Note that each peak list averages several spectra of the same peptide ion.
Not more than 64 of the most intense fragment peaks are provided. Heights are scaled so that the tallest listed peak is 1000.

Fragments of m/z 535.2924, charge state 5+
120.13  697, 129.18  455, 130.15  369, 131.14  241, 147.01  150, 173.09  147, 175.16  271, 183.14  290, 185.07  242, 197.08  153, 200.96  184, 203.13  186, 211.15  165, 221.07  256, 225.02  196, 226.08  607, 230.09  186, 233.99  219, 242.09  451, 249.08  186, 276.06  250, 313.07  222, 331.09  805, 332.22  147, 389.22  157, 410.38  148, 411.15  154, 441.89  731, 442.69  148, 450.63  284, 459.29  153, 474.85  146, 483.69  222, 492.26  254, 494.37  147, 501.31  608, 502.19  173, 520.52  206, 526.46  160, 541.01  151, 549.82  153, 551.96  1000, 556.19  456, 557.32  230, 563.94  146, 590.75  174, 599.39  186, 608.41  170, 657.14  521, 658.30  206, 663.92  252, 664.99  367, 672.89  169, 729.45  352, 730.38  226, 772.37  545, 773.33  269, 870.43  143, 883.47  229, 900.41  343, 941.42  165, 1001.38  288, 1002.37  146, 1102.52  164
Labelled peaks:
147.01 y(1) +K
233.99 y(2) +S
331.09 y(3) +P
459.29 y(4) +K
230.09 y(4)++
556.19 y(5) +P
657.14 y(6) +T
772.37 y(7) +D
900.41 y(8) +Q
450.63 y(8)++
1001.38 y(9) +T
501.31 y(9)++
1102.52 y(10) +T
608.41 y(11)++ +I
242.09 b(2) +IQ
389.22 b(3) +M(ox)
664.99 b(12)++
729.45 b(13)++ +E
313.07 y(3)-H2O
663.92 y(12)-H2O++
225.02 b(2)-NH3
672.89 y(12)++ or b(18)+++
120.13 immonium F
658.30 y(6) iso1
773.33 y(7) iso1
1002.37 y(9) iso1
Putative peptide: IQM(ox)KPGKPLTFAEITTQDTPKPSK
Posterior probability: 0.99
Not ruled out: none
PTMs: oxidation on M3; Molecular formula: C119H198N30O37S; Calculated mass: 2671.4255 Da; Bond coverage: 14 of 23

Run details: The sample was obtained from Zea mays. Fragmentation: HCD. Expect fragment mass errors of up to 0.5 m/z.